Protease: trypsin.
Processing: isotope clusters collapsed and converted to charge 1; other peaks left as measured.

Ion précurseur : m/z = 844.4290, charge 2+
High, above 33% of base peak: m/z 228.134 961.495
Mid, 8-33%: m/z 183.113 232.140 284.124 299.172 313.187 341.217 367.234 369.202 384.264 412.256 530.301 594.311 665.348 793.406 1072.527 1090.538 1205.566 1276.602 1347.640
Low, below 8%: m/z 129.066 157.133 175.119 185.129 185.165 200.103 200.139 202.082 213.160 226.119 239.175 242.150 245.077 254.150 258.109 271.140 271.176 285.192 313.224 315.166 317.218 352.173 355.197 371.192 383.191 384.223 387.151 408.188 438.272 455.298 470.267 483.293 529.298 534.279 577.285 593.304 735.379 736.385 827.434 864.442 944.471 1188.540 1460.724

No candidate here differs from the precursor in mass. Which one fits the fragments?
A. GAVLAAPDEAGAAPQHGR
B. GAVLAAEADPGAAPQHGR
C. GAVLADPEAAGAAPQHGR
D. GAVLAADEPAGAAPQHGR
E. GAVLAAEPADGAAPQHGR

Choose D, GAVLAADEPAGAAPQHGR.

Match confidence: confident
Peaks accounted for: 129.066 (b2+) | 157.133 (int(LA-CO)) | 175.119 (y1+) | 185.129 (int(LA)) | 185.165 (int(VL-CO)) | 200.103 (int(AGA)) | 200.139 (a3+) | 213.160 (int(VL)) | 226.119 (int(PQ)) | 228.134 (b3+) | 232.140 (y2+) | 245.077 (int(DE)) | 258.109 (int(AAD)) | 271.140 (int(AGAA)) | 313.224 (a4+) | 341.217 (b4+) | 352.173 (y3-NH3+) | 369.202 (y3+) | 371.192 (int(LAAD)) | 387.151 (int(AADE)) | 412.256 (b5+) | 455.298 (a6+) | 483.293 (b6+) | 577.285 (y5-NH3+) | 594.311 (y5+) | 665.348 (y6+) | 736.385 (y7+) | 793.406 (y8+) | 864.442 (y9+) | 944.471 (y10-NH3+) | 961.495 (y10+) | 1072.527 (y11-H2O+) | 1090.538 (y11+) | 1188.540 (y12-NH3+) | 1205.566 (y12+) | 1276.602 (y13+) | 1347.640 (y14+) | 1460.724 (y15+)